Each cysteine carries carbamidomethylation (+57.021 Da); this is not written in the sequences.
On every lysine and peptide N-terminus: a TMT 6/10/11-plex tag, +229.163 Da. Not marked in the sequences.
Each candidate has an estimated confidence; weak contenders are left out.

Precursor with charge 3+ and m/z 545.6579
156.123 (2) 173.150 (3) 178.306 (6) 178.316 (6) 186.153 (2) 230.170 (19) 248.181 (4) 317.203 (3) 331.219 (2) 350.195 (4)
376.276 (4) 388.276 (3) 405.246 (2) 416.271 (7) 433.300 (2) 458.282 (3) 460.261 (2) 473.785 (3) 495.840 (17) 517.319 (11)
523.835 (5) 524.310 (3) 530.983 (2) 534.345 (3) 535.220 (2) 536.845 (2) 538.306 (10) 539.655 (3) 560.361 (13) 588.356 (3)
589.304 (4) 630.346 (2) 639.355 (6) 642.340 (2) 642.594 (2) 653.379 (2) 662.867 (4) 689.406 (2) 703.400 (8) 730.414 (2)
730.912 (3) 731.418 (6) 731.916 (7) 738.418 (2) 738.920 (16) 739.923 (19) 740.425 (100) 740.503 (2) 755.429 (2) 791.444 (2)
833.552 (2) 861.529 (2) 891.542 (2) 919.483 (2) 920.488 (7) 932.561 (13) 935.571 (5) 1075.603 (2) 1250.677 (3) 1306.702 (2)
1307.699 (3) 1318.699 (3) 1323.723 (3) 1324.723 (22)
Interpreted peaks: 230.170 -> intact tag, 560.361 -> y3, 538.306 -> b5²⁺, 523.835 -> y5²⁺, 376.276 -> y1, 589.304 -> b3, 539.655 -> p-H2O³⁺, 588.356 -> y6²⁺, 473.785 -> b4²⁺, 630.346 -> b7²⁺, 460.261 -> b2, 1075.603 -> b5, 689.406 -> y4, 331.219 -> b1
Shortlist:
1. TEEKEPSK | 90%
PTMs: only the fixed ones; Mass error: +1.4 ppm; Share of listed intensity explained: 18%; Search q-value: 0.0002; Neutral mass: 1633.952 Da; Stretches of unproven order: P6-S7

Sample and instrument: In terms of species, the sample is from Arabidopsis thaliana. Experimental condition: strain: Col-4; material: seedlings; genotype: wild type; medium: half-strength Murashige and Skoog, 1% sucrose, agar; fraction: 5. The enzyme used for digestion was trypsin. Fragmentation: HCD; instrument: Orbitrap Fusion Lumos.